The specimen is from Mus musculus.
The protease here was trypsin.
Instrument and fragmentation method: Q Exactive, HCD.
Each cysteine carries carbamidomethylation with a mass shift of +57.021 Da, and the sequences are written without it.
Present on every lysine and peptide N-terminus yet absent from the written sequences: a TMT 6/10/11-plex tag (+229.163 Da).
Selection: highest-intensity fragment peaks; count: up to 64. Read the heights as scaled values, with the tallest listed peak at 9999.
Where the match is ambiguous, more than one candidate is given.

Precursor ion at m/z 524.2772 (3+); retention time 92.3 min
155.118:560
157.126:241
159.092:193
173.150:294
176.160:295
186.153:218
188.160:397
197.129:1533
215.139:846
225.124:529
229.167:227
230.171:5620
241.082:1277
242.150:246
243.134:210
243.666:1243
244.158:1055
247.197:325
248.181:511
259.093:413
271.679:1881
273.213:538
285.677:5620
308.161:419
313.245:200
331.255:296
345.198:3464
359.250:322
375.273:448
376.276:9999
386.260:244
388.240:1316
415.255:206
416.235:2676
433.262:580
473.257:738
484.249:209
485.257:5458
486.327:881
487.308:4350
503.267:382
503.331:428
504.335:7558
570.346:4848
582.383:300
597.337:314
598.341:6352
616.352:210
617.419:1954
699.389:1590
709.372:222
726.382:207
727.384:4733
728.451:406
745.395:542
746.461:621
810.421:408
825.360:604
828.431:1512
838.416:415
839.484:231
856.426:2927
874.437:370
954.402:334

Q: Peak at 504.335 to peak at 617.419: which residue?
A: The difference is 113.084, which corresponds to leucine or isoleucine (L/I), residue mass 113.084.

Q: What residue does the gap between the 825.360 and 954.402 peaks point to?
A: Measured gap 129.042 versus residue mass 129.043: a match to glutamate (E).

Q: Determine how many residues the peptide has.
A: A total of 9 residues.

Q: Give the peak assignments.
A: 376.28 [y1] | 504.34 [y2] | 598.34 [b4-98] | 230.17 [tag ion] | 485.26 [b3-98] | 727.38 [b5-98] | 487.31 [y2-17] | 345.20 [b1] | 856.43 [b6-98] | 416.24 [b2] | 617.42 [y3] | 388.24 [a2] | 241.08 [internal EE-18] | 244.16 [y2-17(2+)] | 486.33 [y2-18] | 215.14 [internal LE-28] | 746.46 [y4] | 825.36 [b5] | 225.12 [internal LE-18] | 259.09 [internal EE] | 728.45 [y4-18] | 954.40 [b6] | 359.25 [y1-17] | 242.15 [internal LQ] | 243.13 [internal LE]

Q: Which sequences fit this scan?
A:
#1 DAS[Phospho]LEELQK - 99%

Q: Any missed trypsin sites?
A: Zero missed sites.

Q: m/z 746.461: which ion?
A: m/z 746.461 corresponds to y4, i.e. the last 4 residues (ELQK), charge 1+.

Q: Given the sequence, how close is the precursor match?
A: Calculated m/z 524.2758 implies an error of +2.6 ppm.